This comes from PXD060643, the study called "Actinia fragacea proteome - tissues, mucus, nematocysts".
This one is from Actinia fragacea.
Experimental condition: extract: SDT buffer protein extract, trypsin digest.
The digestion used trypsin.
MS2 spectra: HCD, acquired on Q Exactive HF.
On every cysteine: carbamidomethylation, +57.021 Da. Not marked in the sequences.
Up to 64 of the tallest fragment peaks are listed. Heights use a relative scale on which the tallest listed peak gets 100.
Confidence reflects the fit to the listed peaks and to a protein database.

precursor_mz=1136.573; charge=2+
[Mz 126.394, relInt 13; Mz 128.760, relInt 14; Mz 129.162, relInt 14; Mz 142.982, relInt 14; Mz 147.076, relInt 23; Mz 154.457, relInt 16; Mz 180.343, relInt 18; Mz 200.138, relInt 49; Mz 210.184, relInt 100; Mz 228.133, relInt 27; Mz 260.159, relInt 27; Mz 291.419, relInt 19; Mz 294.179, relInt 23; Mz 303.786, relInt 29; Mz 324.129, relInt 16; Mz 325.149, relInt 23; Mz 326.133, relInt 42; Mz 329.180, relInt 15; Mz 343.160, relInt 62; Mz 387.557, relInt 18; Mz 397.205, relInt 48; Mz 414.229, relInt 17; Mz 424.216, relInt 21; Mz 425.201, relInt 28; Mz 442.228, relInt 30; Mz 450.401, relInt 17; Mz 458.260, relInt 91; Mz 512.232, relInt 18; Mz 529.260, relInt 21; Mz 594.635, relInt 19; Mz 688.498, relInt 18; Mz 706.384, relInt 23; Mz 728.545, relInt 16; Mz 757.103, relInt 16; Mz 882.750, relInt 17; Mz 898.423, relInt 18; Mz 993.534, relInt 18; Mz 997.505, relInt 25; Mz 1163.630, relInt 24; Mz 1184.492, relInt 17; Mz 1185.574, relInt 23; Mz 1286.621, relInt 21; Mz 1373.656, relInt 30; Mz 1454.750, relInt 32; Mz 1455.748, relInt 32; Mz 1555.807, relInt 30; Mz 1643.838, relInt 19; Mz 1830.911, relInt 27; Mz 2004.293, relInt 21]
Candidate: QVDVSTSTGSFGILADHVPTIQ (confidence 99%)
Modified residues: none; Formula: C99H158N26O35; Monoisotopic mass: 2271.1383 Da; Backbone bonds with an ion: 11 of 21; From protein: ATP synthase F(1) complex subunit delta, mitochondrial (LOC116294842, A0A6P8HT25); Termini: one end was not made by the enzyme
Labelled peaks: 147.076: y1+, 200.138: a2+, 228.133: b2+, 260.159: y2+, 324.129: int(ADH), 325.149: b3-H2O+, 326.133: b3-NH3+, 343.160: b3+, 414.229: a4+, 424.216: b4-H2O+, 425.201: b4-NH3+, 442.228: b4+, 458.260: y4+, 512.232: b5-NH3+, 529.260: b5+, 993.534: y9+, 1163.630: y11+, 1454.750: y14+, 1455.748: y14+ 13C, 1555.807: y15+, 1830.911: y18+